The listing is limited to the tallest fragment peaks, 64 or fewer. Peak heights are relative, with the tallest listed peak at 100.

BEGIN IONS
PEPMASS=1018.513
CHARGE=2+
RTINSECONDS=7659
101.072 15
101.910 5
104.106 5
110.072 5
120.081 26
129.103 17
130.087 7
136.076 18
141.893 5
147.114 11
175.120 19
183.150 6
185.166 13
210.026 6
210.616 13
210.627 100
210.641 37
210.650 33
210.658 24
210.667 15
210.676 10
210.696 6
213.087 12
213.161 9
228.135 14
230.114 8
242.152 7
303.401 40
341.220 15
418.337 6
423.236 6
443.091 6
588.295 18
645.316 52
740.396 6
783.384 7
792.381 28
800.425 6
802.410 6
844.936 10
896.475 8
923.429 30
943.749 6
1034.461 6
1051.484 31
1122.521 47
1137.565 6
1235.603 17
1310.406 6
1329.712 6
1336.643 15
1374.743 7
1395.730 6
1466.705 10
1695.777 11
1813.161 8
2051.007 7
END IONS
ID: LVQTEETLAQMFGPGQMR
Confidence in the match: 0.90
Modifications: none | Chemical formula: C87H142N24O28S2 | Calculated monoisotopic mass: 2034.9867 Da | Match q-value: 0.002 | Neutral mass: 2035.011 Da
What each peak is:
- 101.07: Imm-Q
- 120.08: Imm-F
- 175.12: y1
- 185.17: a2
- 213.16: b2
- 228.14: internal-VQ
- 230.11: internal-QT
- 341.22: b3
- 588.30: y5
- 645.32: y6
- 783.38: b7-H2O
- 792.38: y7
- 896.48: b8-H2O
- 923.43: y8
- 1034.46: y9-NH3
- 1051.48: y9
- 1122.52: y10
- 1235.60: y11
- 1336.64: y12
- 1695.78: y15

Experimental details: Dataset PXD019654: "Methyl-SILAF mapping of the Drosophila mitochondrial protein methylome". Organism: Drosophila melanogaster. Larvae grown on holidic food with light or isotope-labelled serine; total larval proteins reduced, alkylated, trypsin-digested, desalted on C18; LC-MS/MS on Q Exactive HF. The proteins had been digested by trypsin. Fragmentation was done with HCD.